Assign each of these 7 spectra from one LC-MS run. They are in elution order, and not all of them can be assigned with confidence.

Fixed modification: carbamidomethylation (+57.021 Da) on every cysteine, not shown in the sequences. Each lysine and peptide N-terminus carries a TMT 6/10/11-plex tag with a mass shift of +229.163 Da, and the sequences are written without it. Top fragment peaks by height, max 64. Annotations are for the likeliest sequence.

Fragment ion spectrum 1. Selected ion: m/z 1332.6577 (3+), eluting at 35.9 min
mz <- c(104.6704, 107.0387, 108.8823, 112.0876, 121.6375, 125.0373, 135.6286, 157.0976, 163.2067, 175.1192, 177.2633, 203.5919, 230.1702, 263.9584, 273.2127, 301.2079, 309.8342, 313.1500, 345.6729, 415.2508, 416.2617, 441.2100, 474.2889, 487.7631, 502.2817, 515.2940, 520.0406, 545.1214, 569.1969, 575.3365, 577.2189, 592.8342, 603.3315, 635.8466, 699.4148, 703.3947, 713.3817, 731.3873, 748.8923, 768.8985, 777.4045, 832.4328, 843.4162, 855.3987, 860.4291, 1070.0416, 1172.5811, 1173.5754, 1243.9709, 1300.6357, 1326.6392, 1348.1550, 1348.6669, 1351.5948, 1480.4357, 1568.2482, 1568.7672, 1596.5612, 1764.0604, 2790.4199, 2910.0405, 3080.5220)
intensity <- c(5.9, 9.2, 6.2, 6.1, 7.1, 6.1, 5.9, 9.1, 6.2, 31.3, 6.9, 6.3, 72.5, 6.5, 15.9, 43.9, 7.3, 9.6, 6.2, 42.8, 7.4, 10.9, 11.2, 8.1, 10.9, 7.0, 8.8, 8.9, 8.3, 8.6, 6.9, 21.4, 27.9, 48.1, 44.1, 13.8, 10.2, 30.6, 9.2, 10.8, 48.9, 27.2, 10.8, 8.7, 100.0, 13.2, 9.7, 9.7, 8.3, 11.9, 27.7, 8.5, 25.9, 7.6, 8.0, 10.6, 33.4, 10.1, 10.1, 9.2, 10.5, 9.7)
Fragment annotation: {"y1 +R": 175.1192, "y4 +AGL": 416.2617, "y7 +PSV": 699.4148, "y10^2 +SSR": 515.2940, "y13^2 +SPG": 635.8466, "y15^2 +PE": 748.8923, "y16^2 +G": 777.4045, "y29^2": 1348.1550, "b1 +A": 301.2079, "b2 +N": 415.2508, "b3 +S": 502.2817, "b4 +T": 603.3315, "b5 +Q": 731.3873, "b6 +E": 860.4291, "b9 +PSQ": 1172.5811, "b10 +Q": 1300.6357, "y16-NH3^2": 768.8985, "b5-H2O": 713.3817, "a1": 273.2127, "a3": 474.2889, "a4": 575.3365, "a5": 703.3947, "a6": 832.4328, "precursor-NH3^3": 1326.6392, "internal-PSQ": 313.1500, "internal-PSQQ": 441.2100, "imm. R-NH3": 112.0876, "cleaved tag": 230.1702, "b9+i": 1173.5754, "y29^2+i": 1348.6669}
Peptide candidates: {"ANSTQEPSQQPASSGASPLSASEGPESPGSSRPSVAGLR at M+1": "90%"}

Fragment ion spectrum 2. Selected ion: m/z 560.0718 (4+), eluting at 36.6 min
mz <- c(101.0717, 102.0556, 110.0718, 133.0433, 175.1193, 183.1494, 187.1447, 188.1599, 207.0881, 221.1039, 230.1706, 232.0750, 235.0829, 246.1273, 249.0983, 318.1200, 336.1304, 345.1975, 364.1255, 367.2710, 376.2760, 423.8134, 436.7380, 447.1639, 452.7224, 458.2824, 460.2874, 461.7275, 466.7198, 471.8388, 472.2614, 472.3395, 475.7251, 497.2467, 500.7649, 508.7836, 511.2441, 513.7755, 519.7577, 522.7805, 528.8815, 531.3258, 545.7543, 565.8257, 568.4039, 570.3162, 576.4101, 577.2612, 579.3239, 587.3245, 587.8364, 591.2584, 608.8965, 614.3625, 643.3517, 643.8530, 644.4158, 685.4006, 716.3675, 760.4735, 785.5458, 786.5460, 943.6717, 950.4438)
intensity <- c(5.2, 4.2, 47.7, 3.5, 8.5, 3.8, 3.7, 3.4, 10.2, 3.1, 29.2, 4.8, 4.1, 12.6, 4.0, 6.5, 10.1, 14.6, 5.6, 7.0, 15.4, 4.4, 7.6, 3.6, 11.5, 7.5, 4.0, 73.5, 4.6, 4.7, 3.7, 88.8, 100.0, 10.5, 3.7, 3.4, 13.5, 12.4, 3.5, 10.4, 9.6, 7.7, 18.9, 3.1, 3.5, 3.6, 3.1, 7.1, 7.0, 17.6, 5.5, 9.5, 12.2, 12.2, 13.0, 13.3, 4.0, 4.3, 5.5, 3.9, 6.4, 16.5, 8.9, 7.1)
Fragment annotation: {"y1 +K": 376.2760, "y2^2 +K": 367.2710, "y3^2 +I": 423.8134, "y4 +P": 943.6717, "y4^2": 472.3395, "y5^2 +I": 528.8815, "y6^2 +C": 608.8965, "y7^2 +A": 644.4158, "b1 +D": 345.1975, "b2 +L": 458.2824, "b3 +E": 587.3245, "b4 +E": 716.3675, "b6 +D[Dehydrated]H": 950.4438, "b6^2": 475.7251, "b7^2 +A": 511.2441, "b8^2 +C": 591.2584, "b6-H2O^2": 466.7198, "internal-D[Dehydrated]H-CO": 207.0881, "internal-AC": 232.0750, "internal-D[Dehydrated]H": 235.0829, "internal-ED[Dehydrated]H": 364.1255, "internal-PIK": 568.4039, "imm. E": 102.0556, "imm. H": 110.0718, "imm. C(cam)": 133.0433, "cleaved tag": 230.1706}
Peptide candidates: {"DLEED[Dehydrated]HACIPIKK": "85%"}

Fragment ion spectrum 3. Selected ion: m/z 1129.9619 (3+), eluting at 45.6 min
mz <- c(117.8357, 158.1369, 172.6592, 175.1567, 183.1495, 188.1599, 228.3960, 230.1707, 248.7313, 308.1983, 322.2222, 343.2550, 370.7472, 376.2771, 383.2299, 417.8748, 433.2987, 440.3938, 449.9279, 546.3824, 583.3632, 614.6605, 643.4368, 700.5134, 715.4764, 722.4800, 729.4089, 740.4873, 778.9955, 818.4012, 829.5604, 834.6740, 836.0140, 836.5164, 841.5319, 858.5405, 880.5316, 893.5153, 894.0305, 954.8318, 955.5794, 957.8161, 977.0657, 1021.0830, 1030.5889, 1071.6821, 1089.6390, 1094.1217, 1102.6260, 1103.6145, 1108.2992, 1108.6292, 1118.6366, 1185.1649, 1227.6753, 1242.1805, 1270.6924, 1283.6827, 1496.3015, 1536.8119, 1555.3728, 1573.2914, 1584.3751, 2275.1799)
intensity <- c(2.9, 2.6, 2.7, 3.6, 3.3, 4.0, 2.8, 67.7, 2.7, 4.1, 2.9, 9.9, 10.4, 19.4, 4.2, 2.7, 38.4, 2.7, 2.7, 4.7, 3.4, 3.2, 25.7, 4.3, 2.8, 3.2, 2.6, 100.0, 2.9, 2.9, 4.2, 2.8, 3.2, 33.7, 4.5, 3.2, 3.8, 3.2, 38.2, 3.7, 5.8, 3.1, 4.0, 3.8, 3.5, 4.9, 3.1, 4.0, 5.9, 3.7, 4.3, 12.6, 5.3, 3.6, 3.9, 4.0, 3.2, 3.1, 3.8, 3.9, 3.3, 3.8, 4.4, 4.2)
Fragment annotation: {"y1 +K": 376.2771, "y2 +G": 433.2987, "y3 +L": 546.3824, "y4 +P": 643.4368, "y4^2": 322.2222, "y5 +P": 740.4873, "y5^2": 370.7472, "y6 +T": 841.5319, "y7 +N": 955.5794, "y8 +Y": 1118.6366, "b1 +L": 343.2550, "b2 +K": 700.5134, "b3 +E": 829.5604, "b5 +IE": 1071.6821, "b8^2 +KQD": 836.5164, "b9^2 +D": 894.0305, "precursor-CH4SO^3": 1108.2992, "internal-PPL": 308.1983, "cleaved tag": 230.1707, "precursor-CH4SO^3+i": 1108.6292}
Peptide candidates: {"LKEIEKQDDM[Oxidation]TSFYNTPPLGK at M+1": "99%"}

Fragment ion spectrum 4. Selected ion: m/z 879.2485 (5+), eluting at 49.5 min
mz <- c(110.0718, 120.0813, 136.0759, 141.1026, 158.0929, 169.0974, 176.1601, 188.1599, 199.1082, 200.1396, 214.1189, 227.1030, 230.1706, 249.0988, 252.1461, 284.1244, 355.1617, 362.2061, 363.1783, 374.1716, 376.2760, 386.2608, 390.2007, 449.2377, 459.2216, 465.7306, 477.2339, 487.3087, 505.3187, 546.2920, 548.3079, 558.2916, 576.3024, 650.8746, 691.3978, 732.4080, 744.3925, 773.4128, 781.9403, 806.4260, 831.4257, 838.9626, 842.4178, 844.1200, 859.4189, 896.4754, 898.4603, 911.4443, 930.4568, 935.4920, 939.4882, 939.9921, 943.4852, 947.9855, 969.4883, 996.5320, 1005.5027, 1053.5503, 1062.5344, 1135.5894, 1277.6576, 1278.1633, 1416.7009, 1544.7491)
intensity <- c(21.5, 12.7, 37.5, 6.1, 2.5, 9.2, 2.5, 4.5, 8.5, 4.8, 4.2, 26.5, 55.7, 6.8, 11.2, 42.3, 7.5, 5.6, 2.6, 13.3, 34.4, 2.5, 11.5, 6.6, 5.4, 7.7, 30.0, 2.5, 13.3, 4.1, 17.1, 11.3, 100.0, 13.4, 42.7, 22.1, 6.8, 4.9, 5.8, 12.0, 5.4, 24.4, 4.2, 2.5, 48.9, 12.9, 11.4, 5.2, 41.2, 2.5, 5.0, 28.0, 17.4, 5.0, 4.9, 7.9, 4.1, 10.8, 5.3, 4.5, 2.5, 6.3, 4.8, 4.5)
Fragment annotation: {"y1 +K": 376.2760, "y2 +E": 505.3187, "y3 +W": 691.3978, "y4 +D": 806.4260, "y5 +H": 943.4852, "y6^2 +K": 650.8746, "y7^2 +Y": 732.4080, "y8^2 +V": 781.9403, "y9^2 +N": 838.9626, "y10^2 +D": 896.4754, "y11^2 +S": 939.9921, "y12^2 +L": 996.5320, "y14^2 +YN[Deamidated]": 1135.5894, "y17^2 +VNA": 1277.6576, "b1 +C": 390.2007, "b2 +S": 477.2339, "b3 +V": 576.3024, "b5 +PA": 744.3925, "b6 +D": 859.4189, "b7 +A": 930.4568, "b11": 1416.7009, "y2-H2O": 487.3087, "b2-H2O": 459.2216, "b3-H2O": 558.2916, "a1": 362.2061, "a2": 449.2377, "a3": 548.3079, "a6": 831.4257, "internal-PA-CO": 141.1026, "internal-PA": 169.0974, "internal-PE-CO": 199.1082, "internal-VN": 214.1189, "internal-PE": 227.1030, "internal-PAD": 284.1244, "internal-PADA": 355.1617, "internal-PEF": 374.1716, "internal-YKHD": 773.4128, "imm. H": 110.0718, "imm. F": 120.0813, "imm. Y": 136.0759, "cleaved tag": 230.1706, "y17^2+i": 1278.1633}
Peptide candidates: {"CSVPADAPEFIQHRVNAYN[Deamidated]LSDNVYKHDWEK at M+1": "40%", "CSVPADAPEFIQHRVN[Deamidated]AYNLSDNVYKHDWEK at M+1": "30%", "CSVPADAPEFIQ[Deamidated]HRVNAYNLSDNVYKHDWEK at M+1": "15%"}

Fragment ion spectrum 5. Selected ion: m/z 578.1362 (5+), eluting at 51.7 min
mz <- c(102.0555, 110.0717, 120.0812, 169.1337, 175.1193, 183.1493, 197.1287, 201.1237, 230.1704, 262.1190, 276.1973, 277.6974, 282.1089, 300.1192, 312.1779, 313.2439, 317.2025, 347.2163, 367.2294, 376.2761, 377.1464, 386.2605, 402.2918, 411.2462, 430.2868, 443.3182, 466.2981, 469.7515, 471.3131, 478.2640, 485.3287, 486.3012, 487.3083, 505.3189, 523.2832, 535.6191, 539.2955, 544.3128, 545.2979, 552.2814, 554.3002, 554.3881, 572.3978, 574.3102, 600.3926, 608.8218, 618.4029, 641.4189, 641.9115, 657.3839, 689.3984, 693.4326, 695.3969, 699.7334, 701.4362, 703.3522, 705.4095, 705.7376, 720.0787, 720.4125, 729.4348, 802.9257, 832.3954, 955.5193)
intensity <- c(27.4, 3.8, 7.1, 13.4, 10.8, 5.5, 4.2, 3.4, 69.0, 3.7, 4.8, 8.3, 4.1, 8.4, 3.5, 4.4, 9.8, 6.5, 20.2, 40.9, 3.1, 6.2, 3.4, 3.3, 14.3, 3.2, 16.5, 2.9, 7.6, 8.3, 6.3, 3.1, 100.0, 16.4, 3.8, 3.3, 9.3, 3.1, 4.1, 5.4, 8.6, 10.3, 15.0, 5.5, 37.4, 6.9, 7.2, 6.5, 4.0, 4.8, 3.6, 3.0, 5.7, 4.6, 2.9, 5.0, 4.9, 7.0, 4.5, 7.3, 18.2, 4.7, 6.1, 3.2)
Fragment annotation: {"y1 +K": 376.2761, "y2 +E": 505.3189, "y3 +L": 618.4029, "y13^2": 802.9257, "y16^3 +PVK": 720.0787, "b1 +S": 317.2025, "b2 +L": 430.2868, "b3 +G": 487.3083, "b4 +I": 600.3926, "b5 +E": 729.4348, "b8^2 +PVK": 641.9115, "a2": 402.2918, "a4": 572.3978, "a5": 701.4362, "internal-PVK": 554.3881, "imm. E": 102.0555, "cleaved tag": 230.1704, "y16^3+i": 720.4125}
Peptide candidates: {"SLGIEPVKPIGTEPGPSILEK with a calcium ion in place of two protons (+37.947 Da) (unlocalised)": "40%"}

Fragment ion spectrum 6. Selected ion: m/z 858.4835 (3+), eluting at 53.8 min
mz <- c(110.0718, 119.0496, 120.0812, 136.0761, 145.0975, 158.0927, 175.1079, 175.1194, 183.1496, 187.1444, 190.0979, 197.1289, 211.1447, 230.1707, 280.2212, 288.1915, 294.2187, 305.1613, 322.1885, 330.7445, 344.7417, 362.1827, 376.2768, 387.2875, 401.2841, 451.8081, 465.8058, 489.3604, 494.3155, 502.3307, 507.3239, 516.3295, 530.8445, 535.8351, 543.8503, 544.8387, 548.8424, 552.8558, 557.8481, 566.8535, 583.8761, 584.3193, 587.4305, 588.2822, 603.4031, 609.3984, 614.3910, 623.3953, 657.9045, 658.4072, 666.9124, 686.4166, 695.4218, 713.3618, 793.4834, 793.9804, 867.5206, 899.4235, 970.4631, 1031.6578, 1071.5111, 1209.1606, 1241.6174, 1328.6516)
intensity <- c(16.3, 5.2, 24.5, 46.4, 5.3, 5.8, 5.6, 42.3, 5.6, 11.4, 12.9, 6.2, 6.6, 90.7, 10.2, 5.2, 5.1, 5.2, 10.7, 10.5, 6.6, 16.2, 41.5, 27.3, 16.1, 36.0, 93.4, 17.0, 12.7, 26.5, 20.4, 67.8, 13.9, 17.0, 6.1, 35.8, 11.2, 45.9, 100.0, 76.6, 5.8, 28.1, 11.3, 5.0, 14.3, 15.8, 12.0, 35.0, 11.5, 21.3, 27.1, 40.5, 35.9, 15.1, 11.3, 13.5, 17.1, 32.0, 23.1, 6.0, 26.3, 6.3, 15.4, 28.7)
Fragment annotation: {"y1 +R": 175.1194, "y2 +F": 322.1885, "y4 +YV": 584.3193, "y5 +E": 713.3618, "y7 +GE": 899.4235, "y8 +A": 970.4631, "y9 +T": 1071.5111, "y11 +GL": 1241.6174, "y12 +S": 1328.6516, "b1 +K": 587.4305, "b1^2": 294.2187, "b2^2 +T": 344.7417, "b3^2 +L": 401.2841, "b4^2 +E": 465.8058, "b5 +T": 1031.6578, "b5^2": 516.3295, "b6^2 +T": 566.8535, "b7^2 +I": 623.3953, "b8^2 +S": 666.9124, "b9^2 +G": 695.4218, "y1-NH3": 158.0927, "y2-NH3": 305.1613, "b5-H2O^2": 507.3239, "b6-H2O^2": 557.8481, "b7-H2O^2": 614.3910, "b8-H2O^2": 657.9045, "b9-H2O^2": 686.4166, "b11-H2O^2": 793.4834, "b11-NH3^2": 793.9804, "imm. F": 120.0812, "imm. Y": 136.0761, "cleaved tag": 230.1707}
Peptide candidates: {"KTLETTISGLTAGEEYVFR": "99%"}

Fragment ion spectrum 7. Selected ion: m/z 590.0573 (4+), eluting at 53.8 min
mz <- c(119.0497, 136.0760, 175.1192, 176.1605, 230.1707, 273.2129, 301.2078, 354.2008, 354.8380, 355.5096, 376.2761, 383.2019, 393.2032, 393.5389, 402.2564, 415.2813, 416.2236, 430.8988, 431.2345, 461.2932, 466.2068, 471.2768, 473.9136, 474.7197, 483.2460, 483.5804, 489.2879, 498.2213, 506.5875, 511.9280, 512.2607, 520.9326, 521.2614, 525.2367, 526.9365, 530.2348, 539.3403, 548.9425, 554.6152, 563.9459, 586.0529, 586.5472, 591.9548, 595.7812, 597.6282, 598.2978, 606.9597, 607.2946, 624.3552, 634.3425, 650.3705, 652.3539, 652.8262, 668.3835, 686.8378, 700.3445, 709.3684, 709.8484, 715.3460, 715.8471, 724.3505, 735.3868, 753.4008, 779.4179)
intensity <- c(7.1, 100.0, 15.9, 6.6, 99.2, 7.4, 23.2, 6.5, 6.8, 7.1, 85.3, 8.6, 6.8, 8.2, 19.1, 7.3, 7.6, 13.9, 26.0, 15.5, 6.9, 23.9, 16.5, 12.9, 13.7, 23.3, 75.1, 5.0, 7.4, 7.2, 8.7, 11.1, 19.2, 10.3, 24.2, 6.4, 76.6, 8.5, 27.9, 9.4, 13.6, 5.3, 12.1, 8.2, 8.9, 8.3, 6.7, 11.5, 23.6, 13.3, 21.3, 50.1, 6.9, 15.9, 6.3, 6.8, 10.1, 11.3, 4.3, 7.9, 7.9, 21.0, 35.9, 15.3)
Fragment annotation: {"y1 +K": 376.2761, "y2 +Y": 539.3403, "y3 +E": 668.3835, "b1 +A": 301.2078, "b2 +T": 402.2564, "b3 +S": 489.2879, "b4 +Y": 652.3539, "b5 +T": 753.4008, "y3-H2O": 650.3705, "y4-NH3": 779.4179, "y6-H2O^2": 530.2348, "y9-H2O^2": 686.8378, "b3-H2O": 471.2768, "b4-H2O": 634.3425, "b5-H2O": 735.3868, "a1": 273.2129, "a3": 461.2932, "a4": 624.3552, "imm. Y": 136.0760, "cleaved tag": 230.1707}
Peptide candidates: {"ATSYTITSLIENQEYK plus a potassium ion in place of a proton (+37.956 Da), site not determined": "90%"}

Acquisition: Species of origin: Mus musculus. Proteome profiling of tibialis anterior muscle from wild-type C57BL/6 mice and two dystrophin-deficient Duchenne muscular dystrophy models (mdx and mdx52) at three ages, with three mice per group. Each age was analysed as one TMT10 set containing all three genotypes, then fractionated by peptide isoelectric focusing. The peptides come from proteins digested with trypsin. For these measurements the instrument was Q Exactive and fragmentation was done by HCD.